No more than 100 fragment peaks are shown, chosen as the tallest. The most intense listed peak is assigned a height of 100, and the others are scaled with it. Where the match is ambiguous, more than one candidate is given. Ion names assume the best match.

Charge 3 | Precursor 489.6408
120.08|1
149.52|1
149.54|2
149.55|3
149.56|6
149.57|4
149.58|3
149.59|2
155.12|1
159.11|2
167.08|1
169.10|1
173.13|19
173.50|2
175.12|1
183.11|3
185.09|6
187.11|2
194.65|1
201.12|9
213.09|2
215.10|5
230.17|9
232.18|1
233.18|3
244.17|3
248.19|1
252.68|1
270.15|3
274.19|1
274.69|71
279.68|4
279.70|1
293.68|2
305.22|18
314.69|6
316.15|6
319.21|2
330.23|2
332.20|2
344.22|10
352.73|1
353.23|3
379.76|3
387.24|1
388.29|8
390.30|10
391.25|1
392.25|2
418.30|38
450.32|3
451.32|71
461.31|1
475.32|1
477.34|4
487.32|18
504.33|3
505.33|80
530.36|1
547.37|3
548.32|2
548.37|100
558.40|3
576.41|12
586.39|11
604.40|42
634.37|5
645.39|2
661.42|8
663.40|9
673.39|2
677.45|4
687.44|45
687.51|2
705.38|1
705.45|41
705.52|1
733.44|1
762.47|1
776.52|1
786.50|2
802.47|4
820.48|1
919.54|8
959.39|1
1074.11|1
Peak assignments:
m/z 451.32: y1
m/z 548.37: y2
m/z 274.69: y2++
m/z 663.40: y3
m/z 332.20: y3++
m/z 762.47: y4
m/z 418.30: b1
m/z 505.33: b2
m/z 604.40: b3
m/z 705.45: b4
m/z 919.54: b6
m/z 530.36: y2-H2O
m/z 645.39: y3-H2O
m/z 487.32: b2-H2O
m/z 586.39: b3-H2O
m/z 687.44: b4-H2O
m/z 786.50: b5-H2O
m/z 390.30: a1
m/z 477.34: a2
m/z 576.41: a3
m/z 677.45: a4
m/z 159.11: int SV-CO
m/z 169.10: int SV-H2O
m/z 173.13: int VT-CO
m/z 183.11: int VT-H2O
m/z 185.09: int DP-CO
m/z 187.11: int SV
m/z 201.12: int VT
m/z 213.09: int DP
m/z 215.10: int VD
m/z 316.15: int TVD
m/z 305.22: whole tag
Possible identities: {"[TMTpro]-LSVTVDPK[TMTpro]": 0.99}
Modifications: a TMTpro tag on the N-terminus and a TMTpro tag on K8
Chemical formula: C54[13C]14H117N11[15N]4O19
Calculated monoisotopic mass: 1465.9001 Da
Share of listed intensity explained: 82%
Backbone bonds with an ion: 7 of 7
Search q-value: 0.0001
Source protein: Vigilin (Hdlbp, Q8VDJ3)
Location: 1055-1062

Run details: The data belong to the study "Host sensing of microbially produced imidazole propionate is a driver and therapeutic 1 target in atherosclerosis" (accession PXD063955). The biological source of the sample is Mus musculus. Digested with trypsin. Setup: Orbitrap Fusion, HCD.